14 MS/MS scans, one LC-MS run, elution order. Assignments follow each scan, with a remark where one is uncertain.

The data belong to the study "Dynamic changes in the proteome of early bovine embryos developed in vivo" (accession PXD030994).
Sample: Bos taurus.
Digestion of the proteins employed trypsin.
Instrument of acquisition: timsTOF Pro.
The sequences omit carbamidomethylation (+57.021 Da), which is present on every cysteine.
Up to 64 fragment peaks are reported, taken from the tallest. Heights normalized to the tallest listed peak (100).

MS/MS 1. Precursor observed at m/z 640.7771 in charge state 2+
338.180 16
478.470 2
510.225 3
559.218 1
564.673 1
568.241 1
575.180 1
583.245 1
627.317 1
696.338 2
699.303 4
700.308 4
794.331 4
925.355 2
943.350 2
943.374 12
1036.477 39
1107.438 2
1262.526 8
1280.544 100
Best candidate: EDPQDSRDYR, probability 90%
Modified residues: none
Error: -2.5 ppm
Explained intensity: 88%
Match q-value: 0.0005
Protein: NACHT, LRR and PYD domains-containing protein 5 (NLRP5, Q647I9)
Location: 126-135
Organism: Bos taurus
Order not shown by the fragments: E1-D2, P3-D5, S6-D8, Y9-R10
Explained peaks: {"338.180": "y2", "510.225": "y8-NH3^2+", "696.338": "y5", "699.303": "internal-PQDSRD", "794.331": "y6-NH3", "925.355": "b8-H2O", "943.374": "b8", "1036.477": "y8", "1280.544": "parent"}

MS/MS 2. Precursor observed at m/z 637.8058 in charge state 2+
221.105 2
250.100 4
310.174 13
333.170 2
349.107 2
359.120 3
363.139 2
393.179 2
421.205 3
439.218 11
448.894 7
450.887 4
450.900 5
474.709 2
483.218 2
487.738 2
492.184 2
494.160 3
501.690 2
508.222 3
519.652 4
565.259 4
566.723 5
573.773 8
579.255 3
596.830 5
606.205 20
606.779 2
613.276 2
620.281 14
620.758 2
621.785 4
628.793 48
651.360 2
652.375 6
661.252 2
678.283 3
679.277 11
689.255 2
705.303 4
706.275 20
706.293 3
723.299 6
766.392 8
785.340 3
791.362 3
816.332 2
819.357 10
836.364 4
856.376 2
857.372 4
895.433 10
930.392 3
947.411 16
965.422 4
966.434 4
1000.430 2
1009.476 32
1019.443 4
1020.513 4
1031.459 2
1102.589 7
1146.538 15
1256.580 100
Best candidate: QHNEDVLEYK, probability 99%
Modified residues: none
Error: +2.5 ppm
Explained intensity: 45%
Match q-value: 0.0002
Order not shown by the fragments: Y9-K10
Explained peaks: {"310.174": "y2", "359.120": "internal-NED", "363.139": "b3-NH3", "421.205": "y3-H2O", "439.218": "y3", "474.709": "b8-NH3^2+", "483.218": "b8^2+", "492.184": "b4-NH3", "565.259": "y9-NH3^2+", "573.773": "y9^2+", "628.793": "parent-H2O^2+", "651.360": "y5", "705.303": "b6-H2O", "706.275": "b6-NH3", "723.299": "b6", "766.392": "y6", "819.357": "b7-NH3", "895.433": "y7", "947.411": "b8-H2O", "965.422": "b8", "1009.476": "y8", "1146.538": "y9"}

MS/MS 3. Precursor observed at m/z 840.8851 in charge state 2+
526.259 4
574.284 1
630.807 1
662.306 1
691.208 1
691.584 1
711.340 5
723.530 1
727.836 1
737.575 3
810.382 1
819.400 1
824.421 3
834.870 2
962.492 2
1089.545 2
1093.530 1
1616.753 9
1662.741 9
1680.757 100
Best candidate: EVESM(+15.99)GAHLNAYSTR, probability 90%
Modified residues: oxidation on M5
Error: -1.0 ppm
Explained intensity: 77%
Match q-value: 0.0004
Protein: Cytochrome b-c1 complex subunit 1, mitochondrial (UQCRC1, P31800)
Location: 112-126
Organism: Bos taurus
Order not shown by the fragments: E1-E3, S4-M5, G6-H8, N10-A11, Y12-R15
Explained peaks: {"526.259": "y4", "662.306": "y12^2+", "711.340": "y6", "824.421": "y7", "1089.545": "y10", "1680.757": "parent"}

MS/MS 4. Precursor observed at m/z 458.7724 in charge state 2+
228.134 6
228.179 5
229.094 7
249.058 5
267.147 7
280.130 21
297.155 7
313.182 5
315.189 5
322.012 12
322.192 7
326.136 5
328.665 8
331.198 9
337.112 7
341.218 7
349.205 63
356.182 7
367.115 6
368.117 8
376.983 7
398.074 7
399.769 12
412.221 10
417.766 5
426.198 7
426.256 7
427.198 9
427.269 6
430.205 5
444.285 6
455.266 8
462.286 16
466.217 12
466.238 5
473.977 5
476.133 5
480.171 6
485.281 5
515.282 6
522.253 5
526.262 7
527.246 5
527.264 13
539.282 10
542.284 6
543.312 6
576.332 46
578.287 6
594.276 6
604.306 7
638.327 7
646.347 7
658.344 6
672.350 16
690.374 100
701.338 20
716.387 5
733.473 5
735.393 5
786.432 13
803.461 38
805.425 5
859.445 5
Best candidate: LLNNITTK, probability 99%
Modified residues: none
Error: -9.5 ppm
Explained intensity: 45%
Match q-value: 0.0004
Protein: BPI fold-containing family B member 1 (BPIFB1, Q8SPF8)
Location: 419-426
Organism: Bos taurus
Order not shown by the fragments: T6-K8
Explained peaks: {"228.134": "internal-LN", "229.094": "internal-NN", "331.198": "y3-H2O", "341.218": "b3", "349.205": "y3", "444.285": "y4-H2O", "455.266": "b4", "462.286": "y4", "576.332": "y5", "690.374": "y6", "786.432": "y7-NH3", "803.461": "y7"}

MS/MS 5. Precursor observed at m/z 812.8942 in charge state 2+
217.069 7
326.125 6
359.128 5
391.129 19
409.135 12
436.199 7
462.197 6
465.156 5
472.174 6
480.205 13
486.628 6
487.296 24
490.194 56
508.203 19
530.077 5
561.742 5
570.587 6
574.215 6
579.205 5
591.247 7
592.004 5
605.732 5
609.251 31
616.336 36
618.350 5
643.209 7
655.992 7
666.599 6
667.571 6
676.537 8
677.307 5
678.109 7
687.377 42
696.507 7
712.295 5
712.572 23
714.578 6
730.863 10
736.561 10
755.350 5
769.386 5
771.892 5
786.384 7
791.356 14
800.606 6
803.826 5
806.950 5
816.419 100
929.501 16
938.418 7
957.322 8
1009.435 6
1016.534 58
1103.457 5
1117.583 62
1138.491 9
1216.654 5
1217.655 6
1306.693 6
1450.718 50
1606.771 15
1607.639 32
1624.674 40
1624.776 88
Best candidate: SSM(+15.99)SVTSLEAELQAR, probability 99%
Modified residues: oxidation on M3
Error: -2.2 ppm
Explained intensity: 66%
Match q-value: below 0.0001
Protein: Sideroflexin-1 (SFXN1, Q5E9M8)
Location: 291-305
Organism: Bos taurus
Order not shown by the fragments: M3-S4, L12-R15
Explained peaks: {"391.129": "b4-H2O", "409.135": "b4", "487.296": "y4", "490.194": "b5-H2O", "508.203": "b5", "591.247": "b6-H2O", "609.251": "b6", "616.336": "y5", "687.377": "y6", "769.386": "y14^2+", "791.356": "b8-H2O", "816.419": "y7", "929.501": "y8", "938.418": "b9", "1009.435": "b10", "1016.534": "y9", "1117.583": "y10", "1138.491": "b11", "1216.654": "y11", "1217.655": "y11 iso1", "1450.718": "y13", "1624.776": "parent"}

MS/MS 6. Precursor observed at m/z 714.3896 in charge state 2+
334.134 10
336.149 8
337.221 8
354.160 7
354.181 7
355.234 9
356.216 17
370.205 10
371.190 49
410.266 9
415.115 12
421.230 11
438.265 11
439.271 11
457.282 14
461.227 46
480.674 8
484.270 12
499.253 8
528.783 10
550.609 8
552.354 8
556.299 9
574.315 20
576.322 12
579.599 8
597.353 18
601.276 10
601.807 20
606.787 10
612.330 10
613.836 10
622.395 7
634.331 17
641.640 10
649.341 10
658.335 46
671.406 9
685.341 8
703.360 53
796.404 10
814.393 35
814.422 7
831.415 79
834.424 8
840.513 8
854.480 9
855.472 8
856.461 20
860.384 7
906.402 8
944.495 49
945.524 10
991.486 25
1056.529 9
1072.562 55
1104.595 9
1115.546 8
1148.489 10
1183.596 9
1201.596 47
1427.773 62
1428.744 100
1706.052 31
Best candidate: LLEQLQELGQEK, probability 99%
Modified residues: none
Error: -1.5 ppm
Explained intensity: 44%
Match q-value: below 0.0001
Protein: GRIP1 associated protein 1 (GRIPAP1, A0A3Q1N3E6)
Location: 442-453
Organism: Bos taurus
Order not shown by the fragments: G9-K12
Explained peaks: {"356.216": "b3", "370.205": "internal-QLQ", "371.190": "internal-LEQ", "461.227": "y4", "484.270": "b4", "556.299": "y5-H2O", "574.315": "y5", "597.353": "b5", "649.341": "y11-NH3^2+", "685.341": "y6-H2O", "703.360": "y6", "814.393": "y7-NH3", "831.415": "y7", "944.495": "y8", "1072.562": "y9", "1183.596": "y10-H2O", "1201.596": "y10"}

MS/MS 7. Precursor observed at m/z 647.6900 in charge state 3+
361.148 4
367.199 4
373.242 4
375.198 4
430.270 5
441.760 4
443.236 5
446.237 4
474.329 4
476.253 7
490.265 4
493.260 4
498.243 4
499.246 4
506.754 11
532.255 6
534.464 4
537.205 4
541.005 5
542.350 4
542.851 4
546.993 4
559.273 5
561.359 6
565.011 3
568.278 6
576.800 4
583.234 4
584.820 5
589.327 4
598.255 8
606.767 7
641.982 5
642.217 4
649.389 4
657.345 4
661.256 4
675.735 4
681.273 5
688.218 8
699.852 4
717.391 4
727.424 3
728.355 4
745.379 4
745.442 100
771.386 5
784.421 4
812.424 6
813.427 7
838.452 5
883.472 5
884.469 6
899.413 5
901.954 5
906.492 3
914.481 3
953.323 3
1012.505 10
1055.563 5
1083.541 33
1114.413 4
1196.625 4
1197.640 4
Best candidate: LDQVRAEAEALPSLSITK, probability 90%
Modified residues: none
Error: -5.0 ppm
Explained intensity: 42%
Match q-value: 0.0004
Protein: 3'-phosphoadenosine 5'-phosphosulfate synthase 2 (PAPSS2, A0AAA9SQ55)
Location: 235-252
Organism: Bos taurus
Order not shown by the fragments: L1-E7, A8-E9, P12-S13, L14-K18
Explained peaks: {"498.243": "b9-NH3^2+", "506.754": "b9^2+", "561.359": "y5", "745.442": "y7", "812.424": "b7", "838.452": "b16-H2O^2+", "1012.505": "b9", "1083.541": "b10", "1196.625": "b11"}

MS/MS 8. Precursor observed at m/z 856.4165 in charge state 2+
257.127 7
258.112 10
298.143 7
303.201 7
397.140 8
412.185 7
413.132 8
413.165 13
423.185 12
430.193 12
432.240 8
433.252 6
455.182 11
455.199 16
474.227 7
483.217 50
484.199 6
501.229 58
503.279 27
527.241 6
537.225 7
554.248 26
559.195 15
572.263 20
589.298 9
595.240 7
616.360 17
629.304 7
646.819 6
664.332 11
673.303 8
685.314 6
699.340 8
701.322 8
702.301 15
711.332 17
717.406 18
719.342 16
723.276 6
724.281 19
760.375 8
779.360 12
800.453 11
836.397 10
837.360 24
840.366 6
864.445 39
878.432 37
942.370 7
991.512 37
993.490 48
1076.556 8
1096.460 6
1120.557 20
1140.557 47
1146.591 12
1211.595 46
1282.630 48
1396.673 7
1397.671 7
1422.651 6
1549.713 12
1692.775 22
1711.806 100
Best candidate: ESVNAAFEM(+15.99)TLAEGVK, probability 99%
Modified residues: oxidation on M9
Error: +2.9 ppm
Explained intensity: 61%
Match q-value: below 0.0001
Order not shown by the fragments: E1-V3, G14-K16
Explained peaks: {"298.143": "b3-H2O", "303.201": "y3", "412.185": "b4-H2O", "413.165": "b4-NH3", "430.193": "b4", "432.240": "y4", "483.217": "b5-H2O", "484.199": "b5-NH3", "501.229": "b5", "503.279": "y5", "554.248": "b6-H2O", "572.263": "b6", "616.360": "y6", "701.322": "b7-H2O", "702.301": "b7-NH3", "717.406": "y7", "719.342": "b7", "800.453": "y8-CH4SO", "864.445": "y8", "993.490": "y9", "1076.556": "y10-CH4SO", "1096.460": "b10", "1140.557": "y10", "1211.595": "y11", "1282.630": "y12", "1396.673": "y13", "1397.671": "y13 iso1", "1711.806": "parent"}

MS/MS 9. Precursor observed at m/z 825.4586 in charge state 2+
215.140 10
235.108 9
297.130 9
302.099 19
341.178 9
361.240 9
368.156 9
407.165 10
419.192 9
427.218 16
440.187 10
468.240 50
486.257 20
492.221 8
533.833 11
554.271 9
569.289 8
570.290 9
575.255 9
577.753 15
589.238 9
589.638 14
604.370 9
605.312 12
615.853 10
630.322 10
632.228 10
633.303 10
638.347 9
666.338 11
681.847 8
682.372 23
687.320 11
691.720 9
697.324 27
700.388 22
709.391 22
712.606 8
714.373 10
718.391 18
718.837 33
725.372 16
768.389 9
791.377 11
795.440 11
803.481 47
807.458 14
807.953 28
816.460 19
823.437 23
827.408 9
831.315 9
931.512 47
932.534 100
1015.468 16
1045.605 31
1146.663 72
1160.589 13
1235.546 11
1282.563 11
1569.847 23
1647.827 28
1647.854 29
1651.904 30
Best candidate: LTTSTTIESIEITIK, probability 90%
Modified residues: none
Error: -6.6 ppm
Explained intensity: 34%
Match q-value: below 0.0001
Protein: Adducin 3 (ADD3, A0A3Q1NDE1)
Location: 649-663
Organism: Bos taurus
Order not shown by the fragments: L1-T2, T3-T5, S9-I12, T13-K15
Explained peaks: {"215.140": "b2", "361.240": "y3", "486.257": "b5-H2O", "605.312": "b6", "615.853": "y11-NH3^2+", "700.388": "b7-H2O", "709.391": "y13-H2O^2+", "718.391": "b7", "803.481": "y7", "816.460": "parent-H2O^2+", "932.534": "y8", "1045.605": "y9", "1146.663": "y10"}

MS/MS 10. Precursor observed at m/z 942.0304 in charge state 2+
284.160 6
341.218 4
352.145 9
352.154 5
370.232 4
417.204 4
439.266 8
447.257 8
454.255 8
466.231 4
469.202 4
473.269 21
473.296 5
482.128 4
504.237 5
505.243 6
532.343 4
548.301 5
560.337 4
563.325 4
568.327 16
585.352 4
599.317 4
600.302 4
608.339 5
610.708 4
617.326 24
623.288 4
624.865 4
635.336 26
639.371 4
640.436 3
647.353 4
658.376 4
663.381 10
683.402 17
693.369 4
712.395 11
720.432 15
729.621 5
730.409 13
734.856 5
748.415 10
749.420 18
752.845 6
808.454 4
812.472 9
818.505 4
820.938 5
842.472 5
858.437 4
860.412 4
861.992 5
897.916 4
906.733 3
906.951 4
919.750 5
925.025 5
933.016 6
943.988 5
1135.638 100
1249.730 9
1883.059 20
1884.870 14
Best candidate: ISTYGLLPGGIQPLPQTK, probability 60%
Explained peaks: {"284.160": "b3-H2O", "447.257": "internal-YGLL", "473.269": "y4", "504.237": "b5-H2O", "568.327": "y11^2+", "617.326": "b6-H2O", "624.865": "y12^2+", "635.336": "b6", "683.402": "y6", "730.409": "b7-H2O", "748.415": "b7", "933.016": "parent-H2O^2+", "1135.638": "y11", "1883.059": "parent"}

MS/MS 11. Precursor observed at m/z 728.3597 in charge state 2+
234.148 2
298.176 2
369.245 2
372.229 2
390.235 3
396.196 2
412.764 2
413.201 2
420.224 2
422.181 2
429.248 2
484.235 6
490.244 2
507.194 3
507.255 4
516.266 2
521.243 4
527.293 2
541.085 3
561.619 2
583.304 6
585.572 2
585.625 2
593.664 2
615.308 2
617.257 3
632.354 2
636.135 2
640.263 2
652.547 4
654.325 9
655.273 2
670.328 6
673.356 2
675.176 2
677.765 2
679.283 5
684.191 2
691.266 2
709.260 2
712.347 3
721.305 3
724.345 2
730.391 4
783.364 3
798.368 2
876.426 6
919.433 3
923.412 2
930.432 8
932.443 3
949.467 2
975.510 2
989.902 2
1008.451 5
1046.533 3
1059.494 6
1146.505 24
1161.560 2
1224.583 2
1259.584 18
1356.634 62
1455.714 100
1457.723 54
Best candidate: VPLSEFEFSWSK, probability 99%
Modified residues: none
Error: -2.3 ppm
Explained intensity: 57%
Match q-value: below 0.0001
Order not shown by the fragments: S11-K12
Explained peaks: {"234.148": "y2", "298.176": "internal-PLS", "420.224": "y3", "507.255": "y4", "521.243": "y8-H2O^2+", "654.325": "y5", "673.356": "b6", "783.364": "y6", "930.432": "y7", "949.467": "b8", "1059.494": "y8", "1146.505": "y9", "1259.584": "y10", "1356.634": "y11", "1455.714": "parent"}

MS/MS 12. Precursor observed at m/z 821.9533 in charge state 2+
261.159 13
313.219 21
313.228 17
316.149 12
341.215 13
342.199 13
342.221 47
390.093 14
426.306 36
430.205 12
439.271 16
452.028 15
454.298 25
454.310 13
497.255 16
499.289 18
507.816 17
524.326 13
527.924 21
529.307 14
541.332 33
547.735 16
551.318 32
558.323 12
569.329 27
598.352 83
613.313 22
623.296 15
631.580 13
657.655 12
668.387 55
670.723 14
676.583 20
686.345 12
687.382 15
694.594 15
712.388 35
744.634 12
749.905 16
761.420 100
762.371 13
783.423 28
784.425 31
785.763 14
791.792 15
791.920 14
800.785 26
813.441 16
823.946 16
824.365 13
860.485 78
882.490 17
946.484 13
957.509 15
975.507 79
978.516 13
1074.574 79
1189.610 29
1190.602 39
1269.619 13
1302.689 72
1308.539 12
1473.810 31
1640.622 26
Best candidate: AVGLLDVDVYGPSIPK, probability 99%
Modified residues: none
Error: -3.5 ppm
Explained intensity: 51%
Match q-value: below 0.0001
Protein: NUBP iron-sulfur cluster assembly factor, mitochondrial (NUBPL, E1BE32)
Location: 129-144
Organism: Bos taurus
Order not shown by the fragments: A1-L4, P12-K16
Explained peaks: {"341.215": "b4", "342.199": "internal-LLD", "426.306": "a5", "454.298": "b5", "541.332": "y5", "551.318": "b6-H2O", "569.329": "b6", "598.352": "y6", "668.387": "b7", "761.420": "y7", "783.423": "b8", "813.441": "parent-NH3^2+", "860.485": "y8", "882.490": "b9", "957.509": "y9-H2O", "975.507": "y9", "1074.574": "y10", "1189.610": "y11", "1302.689": "y12"}

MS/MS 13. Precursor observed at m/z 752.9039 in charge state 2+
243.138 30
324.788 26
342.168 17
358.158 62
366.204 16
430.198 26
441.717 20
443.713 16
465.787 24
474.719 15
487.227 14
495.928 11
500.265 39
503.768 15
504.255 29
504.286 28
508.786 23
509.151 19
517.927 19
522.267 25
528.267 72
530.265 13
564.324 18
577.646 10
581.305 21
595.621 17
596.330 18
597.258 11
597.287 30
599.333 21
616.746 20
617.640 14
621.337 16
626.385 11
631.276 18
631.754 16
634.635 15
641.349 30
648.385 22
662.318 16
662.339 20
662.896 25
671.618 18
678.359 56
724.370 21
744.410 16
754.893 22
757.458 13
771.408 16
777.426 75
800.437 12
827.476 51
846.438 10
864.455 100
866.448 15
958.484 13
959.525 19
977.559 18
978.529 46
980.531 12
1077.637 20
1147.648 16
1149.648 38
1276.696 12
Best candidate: DLEAVLSVGVFNNK, probability 99%
Modified residues: none
Error: -0.0 ppm
Explained intensity: 34%
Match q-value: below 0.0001
Protein: Torsin (TOR1B, F1MBM5)
Location: 243-256
Organism: Bos taurus
Order not shown by the fragments: D1-L2, A4-V5, F11-K14
Explained peaks: {"358.158": "b3", "504.255": "y4-H2O", "522.267": "y4", "528.267": "b5", "621.337": "y5", "641.349": "b6", "678.359": "y6", "777.426": "y7", "846.438": "y8-H2O", "864.455": "y8", "959.525": "y9-H2O", "1147.648": "y11", "1276.696": "y12"}

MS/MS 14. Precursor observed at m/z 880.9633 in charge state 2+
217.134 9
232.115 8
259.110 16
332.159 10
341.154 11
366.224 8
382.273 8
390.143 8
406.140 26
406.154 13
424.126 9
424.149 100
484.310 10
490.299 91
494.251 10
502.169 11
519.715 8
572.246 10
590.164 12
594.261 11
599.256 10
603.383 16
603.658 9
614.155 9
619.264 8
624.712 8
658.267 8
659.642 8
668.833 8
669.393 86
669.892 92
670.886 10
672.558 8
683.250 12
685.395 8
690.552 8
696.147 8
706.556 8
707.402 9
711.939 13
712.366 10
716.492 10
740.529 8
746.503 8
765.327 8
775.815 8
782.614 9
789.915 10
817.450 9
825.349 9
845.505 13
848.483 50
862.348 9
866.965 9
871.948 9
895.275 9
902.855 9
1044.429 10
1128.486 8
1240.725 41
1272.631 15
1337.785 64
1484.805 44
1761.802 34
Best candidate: EFM(+15.99)PPGLQELIPFVK, probability 90%
Modified residues: oxidation on M3
Error: -5.6 ppm
Explained intensity: 52%
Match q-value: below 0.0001
Protein: Serine--tRNA ligase, cytoplasmic (SARS1, Q9GMB8)
Location: 458-472
Organism: Bos taurus
Order not shown by the fragments: E1-F2, P5-Q8, E9-L10, P12-K15
Explained peaks: {"259.110": "b2-H2O", "406.140": "b3-H2O", "424.149": "b3", "490.299": "y4", "603.383": "y5", "669.393": "y12^2+", "669.892": "y12^2+ iso1", "845.505": "y7", "871.948": "parent-H2O^2+", "1240.725": "y11", "1337.785": "y12", "1484.805": "y13"}